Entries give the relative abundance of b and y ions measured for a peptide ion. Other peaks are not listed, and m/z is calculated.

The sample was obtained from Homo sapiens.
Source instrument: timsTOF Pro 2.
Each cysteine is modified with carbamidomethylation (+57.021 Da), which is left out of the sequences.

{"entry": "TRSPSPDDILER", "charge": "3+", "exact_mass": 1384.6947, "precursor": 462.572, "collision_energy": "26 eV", "peak_list": [[304.162, 129, "y2"], [345.188, 358, "b3"], [417.246, 739, "y3"], [429.222, 278, "y7++"], [529.273, 999, "b5"], [530.330, 401, "y4"], [645.357, 455, "y5"], [741.353, 177, "b7"], [760.384, 544, "y6"], [856.380, 226, "b8"], [857.436, 280, "y7"], [944.468, 115, "y8"], [969.464, 636, "b9"]]}

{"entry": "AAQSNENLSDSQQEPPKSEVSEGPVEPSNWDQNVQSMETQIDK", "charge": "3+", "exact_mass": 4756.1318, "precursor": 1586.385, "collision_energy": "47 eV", "peak_list": [[271.140, 867, "b3"], [715.301, 867, "b7"], [828.385, 635, "b8"], [951.445, 643, "y8"], [1030.444, 240, "b10"], [1079.504, 983, "y9"], [1373.593, 999, "b13"]]}

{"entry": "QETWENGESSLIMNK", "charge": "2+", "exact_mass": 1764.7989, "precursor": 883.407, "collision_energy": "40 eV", "peak_list": [[258.108, 655, "b2"], [261.156, 700, "y2"], [359.156, 706, "b3"], [392.196, 827, "y3"], [505.280, 781, "y4"], [545.235, 735, "b4"], [618.364, 614, "y5"], [674.278, 419, "b5"], [705.396, 299, "y6"], [788.321, 999, "b6"], [974.385, 517, "b8"], [978.492, 597, "y9"], [1061.417, 643, "b9"], [1092.535, 517, "y10"], [1221.578, 591, "y11"], [1407.657, 408, "y12"]]}

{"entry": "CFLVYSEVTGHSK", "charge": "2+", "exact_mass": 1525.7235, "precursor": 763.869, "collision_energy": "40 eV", "peak_list": [[308.106, 988, "b2"], [421.190, 739, "b3"], [428.225, 999, "y4"], [520.259, 739, "b4"], [628.341, 364, "y6"], [757.384, 480, "y7"], [844.416, 392, "y8"], [1007.479, 899, "y9"], [1106.548, 530, "y10"]]}

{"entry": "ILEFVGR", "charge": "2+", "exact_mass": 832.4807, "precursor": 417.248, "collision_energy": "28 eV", "peak_list": [[232.140, 663, "y2"], [331.209, 332, "y3"], [478.277, 643, "y4"], [503.286, 454, "b4"], [602.355, 407, "b5"], [607.320, 959, "y5"], [720.404, 999, "y6"]]}